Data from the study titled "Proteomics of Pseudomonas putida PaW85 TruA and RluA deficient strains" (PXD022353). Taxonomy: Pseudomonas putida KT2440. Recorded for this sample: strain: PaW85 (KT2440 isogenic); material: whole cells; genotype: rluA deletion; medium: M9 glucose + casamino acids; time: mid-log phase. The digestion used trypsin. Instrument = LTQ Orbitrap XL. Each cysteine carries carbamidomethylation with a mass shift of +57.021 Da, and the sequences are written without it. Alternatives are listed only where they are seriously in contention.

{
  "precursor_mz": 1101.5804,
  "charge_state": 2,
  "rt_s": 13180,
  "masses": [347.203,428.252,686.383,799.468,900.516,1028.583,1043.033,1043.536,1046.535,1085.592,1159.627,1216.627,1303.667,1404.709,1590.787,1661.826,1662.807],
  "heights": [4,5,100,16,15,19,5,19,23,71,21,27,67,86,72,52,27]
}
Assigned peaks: 347.20 -> y3+; 686.38 -> y6+; 799.47 -> y7+; 900.52 -> y8+; 1028.58 -> y10+; 1085.59 -> y11+; 1216.63 -> y12+; 1303.67 -> y13+; 1404.71 -> y14+; 1590.79 -> y15+; 1661.83 -> y16+; 428.25 -> b5+
Sequence: GVITGLAWTSMGGATLPIEATR, almost certain
Theoretical neutral mass: 2201.1514 Da | Mass error: -2.4 ppm | Share of listed intensity explained: 85% | Backbone bonds with an ion: 12 of 21 | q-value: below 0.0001 | Source protein: Lon protease (lon-I, Q88MX5) | Residues: 629-650 | Protein's organism: Pseudomonas putida | Order not fixed by the main ion series: G1-G5, G13-A14, P17-E19, A20-R22